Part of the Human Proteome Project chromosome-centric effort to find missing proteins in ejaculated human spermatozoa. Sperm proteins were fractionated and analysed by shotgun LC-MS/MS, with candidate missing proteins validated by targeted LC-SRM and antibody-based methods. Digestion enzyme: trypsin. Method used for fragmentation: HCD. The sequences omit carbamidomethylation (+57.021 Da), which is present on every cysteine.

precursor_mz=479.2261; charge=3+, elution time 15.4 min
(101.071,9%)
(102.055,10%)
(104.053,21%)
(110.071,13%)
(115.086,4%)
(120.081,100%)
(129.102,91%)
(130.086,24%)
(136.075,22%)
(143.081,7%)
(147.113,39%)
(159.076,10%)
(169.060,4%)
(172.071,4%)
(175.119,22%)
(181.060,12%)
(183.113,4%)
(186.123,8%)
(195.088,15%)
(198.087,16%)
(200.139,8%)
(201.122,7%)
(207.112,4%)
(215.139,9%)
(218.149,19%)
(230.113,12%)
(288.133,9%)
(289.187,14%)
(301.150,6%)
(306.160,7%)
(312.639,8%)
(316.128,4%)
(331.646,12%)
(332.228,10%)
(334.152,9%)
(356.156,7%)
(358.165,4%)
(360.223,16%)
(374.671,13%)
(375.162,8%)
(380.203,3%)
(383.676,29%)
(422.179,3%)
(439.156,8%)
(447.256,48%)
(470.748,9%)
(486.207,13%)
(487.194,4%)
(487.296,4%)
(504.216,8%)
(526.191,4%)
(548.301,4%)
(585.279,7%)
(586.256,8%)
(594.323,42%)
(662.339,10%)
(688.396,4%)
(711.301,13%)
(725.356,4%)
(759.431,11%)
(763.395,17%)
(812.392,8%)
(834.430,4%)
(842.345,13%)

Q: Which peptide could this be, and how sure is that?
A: GKGHEDSMFSAAAK
Probability correct: 0.99

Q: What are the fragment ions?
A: {"imm. E": 102.06, "imm. M": 104.05, "imm. H": 110.07, "int. AA-CO": 115.09, "imm. F": 120.08, "y1-H2O": 129.10, "y1-NH3": 130.09, "int. AA": 143.08, "y1": 147.11, "int. SA": 159.08, "b2": 186.12, "int. GH": 195.09, "y2-H2O": 200.14, "y2-NH3": 201.12, "y2": 218.15, "int. SAA": 230.11, "y3": 289.19, "int. SAAA": 301.15, "b6++": 312.64, "b7++": 356.16, "y4": 360.22, "b4": 380.20, "int. GHED": 439.16, "y5": 447.26, "b9-H2O++": 486.21, "y6": 594.32, "b7": 711.30, "y7": 725.36, "y8": 812.39, "b8": 842.35}